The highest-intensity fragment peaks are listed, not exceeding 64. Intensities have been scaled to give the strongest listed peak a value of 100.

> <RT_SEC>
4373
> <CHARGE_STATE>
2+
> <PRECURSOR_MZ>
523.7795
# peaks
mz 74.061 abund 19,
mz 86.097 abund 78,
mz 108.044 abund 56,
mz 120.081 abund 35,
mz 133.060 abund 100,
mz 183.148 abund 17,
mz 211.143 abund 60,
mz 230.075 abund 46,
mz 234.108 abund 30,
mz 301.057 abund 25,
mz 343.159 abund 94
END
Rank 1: NDLIPLFTN
ID confidence: near certain
Mods: none
Formula: C48H75N11O15
Calculated mass: 1045.5444 Da
Peptide ends: one end was not made by the enzyme
Order not fixed by the main ion series: N1-D2, I4-F7
Marked peaks:
74.061,immonium T
86.097,immonium L/I
120.081,immonium F
133.060,y1
183.148,internal-IP-CO
211.143,internal-IP
230.075,b2
234.108,y2
343.159,b3

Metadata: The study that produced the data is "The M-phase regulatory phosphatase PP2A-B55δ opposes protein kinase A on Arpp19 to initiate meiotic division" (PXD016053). The sample was prepared from Xenopus laevis. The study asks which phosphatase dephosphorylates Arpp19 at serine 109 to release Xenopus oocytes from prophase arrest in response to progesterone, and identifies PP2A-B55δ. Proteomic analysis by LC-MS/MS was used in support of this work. For digestion, trypsin was used. Spectra were acquired on Q Exactive Plus.